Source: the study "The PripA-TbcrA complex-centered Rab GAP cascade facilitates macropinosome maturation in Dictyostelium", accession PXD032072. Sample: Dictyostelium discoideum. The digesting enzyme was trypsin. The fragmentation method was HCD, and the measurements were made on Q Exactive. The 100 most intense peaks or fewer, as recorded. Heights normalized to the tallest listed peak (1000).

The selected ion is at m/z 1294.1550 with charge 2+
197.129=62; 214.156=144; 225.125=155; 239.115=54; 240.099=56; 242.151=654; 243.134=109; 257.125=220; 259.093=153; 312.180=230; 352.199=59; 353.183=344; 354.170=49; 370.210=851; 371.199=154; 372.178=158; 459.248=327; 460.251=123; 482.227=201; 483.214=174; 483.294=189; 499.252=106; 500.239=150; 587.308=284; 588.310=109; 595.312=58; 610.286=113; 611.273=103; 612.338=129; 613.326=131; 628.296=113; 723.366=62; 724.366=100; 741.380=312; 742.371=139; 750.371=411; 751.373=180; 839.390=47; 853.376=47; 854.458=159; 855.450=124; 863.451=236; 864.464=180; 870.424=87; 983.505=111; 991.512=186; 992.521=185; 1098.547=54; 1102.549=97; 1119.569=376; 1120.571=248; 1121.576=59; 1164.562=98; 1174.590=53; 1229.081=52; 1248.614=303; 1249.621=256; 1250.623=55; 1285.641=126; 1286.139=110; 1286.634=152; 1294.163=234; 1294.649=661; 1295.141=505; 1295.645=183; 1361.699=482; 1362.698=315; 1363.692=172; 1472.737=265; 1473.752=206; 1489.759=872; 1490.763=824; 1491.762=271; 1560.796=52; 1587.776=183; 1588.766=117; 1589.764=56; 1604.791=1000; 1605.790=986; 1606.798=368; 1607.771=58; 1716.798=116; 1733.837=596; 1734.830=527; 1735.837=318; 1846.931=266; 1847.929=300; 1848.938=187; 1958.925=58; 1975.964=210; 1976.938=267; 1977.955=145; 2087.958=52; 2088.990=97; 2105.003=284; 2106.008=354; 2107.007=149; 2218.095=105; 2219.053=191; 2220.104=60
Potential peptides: {"IQQIEELEN(+0.98)QLEQQLYQFHR": "confident"}
PTMs: deamidation on N9 | Chemical formula: C114H175N31O38 | Theoretical neutral mass: 2586.2714 Da | Protein: PH domain-containing protein DDB_G0275795 (DDB_G0275795, Q1ZXL0) | Organism: Dictyostelium discoideum | Neutral mass: 2586.295 Da
Annotated peaks: [(214.156, "a2"), (225.125, "b2-NH3"), (242.151, "b2"), (243.134, "internal IE"), (257.125, "internal QQ"), (259.093, "internal EE"), (312.180, "y2"), (352.199, "b3-H2O"), (353.183, "b3-NH3"), (354.170, "internal IEE-H2O"), (370.210, "b3"), (372.178, "internal IEE"), (459.248, "y3"), (460.251, "y3 M+1"), (483.294, "b4"), (499.252, "internal QQIE"), (500.239, "internal QIEE"), (587.308, "y4"), (588.310, "y4 M+1"), (595.312, "b5-NH3"), (612.338, "b5"), (723.366, "b6-H2O"), (741.380, "b6"), (750.371, "y5"), (751.373, "y5 M+1"), (854.458, "b7"), (863.451, "y6"), (983.505, "b8"), (991.512, "y7"), (992.521, "y7 M+1"), (1098.547, "b9"), (1102.549, "y8-NH3"), (1119.569, "y8"), (1120.571, "y8 M+1"), (1121.576, "y8 M+2"), (1164.562, "y18-H2O^2"), (1229.081, "y19-NH3^2"), (1248.614, "y9"), (1249.621, "y9 M+1"), (1250.623, "y9 M+2"), (1285.641, "precursor-NH3^2"), (1286.139, "precursor-NH3^2 M+1"), (1286.634, "precursor-NH3^2 M+2"), (1361.699, "y10"), (1362.698, "y10 M+1"), (1363.692, "y10 M+2"), (1472.737, "y11-NH3"), (1473.752, "y11-NH3 M+1"), (1489.759, "y11"), (1490.763, "y11 M+1"), (1491.762, "y11 M+2"), (1587.776, "y12-NH3"), (1604.791, "y12"), (1605.790, "y12 M+1"), (1606.798, "y12 M+2"), (1716.798, "y13-NH3"), (1733.837, "y13"), (1734.830, "y13 M+1"), (1735.837, "y13 M+2"), (1846.931, "y14"), (1847.929, "y14 M+1"), (1848.938, "y14 M+2"), (1958.925, "y15-NH3"), (1975.964, "y15"), (2087.958, "y16-NH3"), (2105.003, "y16"), (2106.008, "y16 M+1"), (2107.007, "y16 M+2"), (2218.095, "y17")]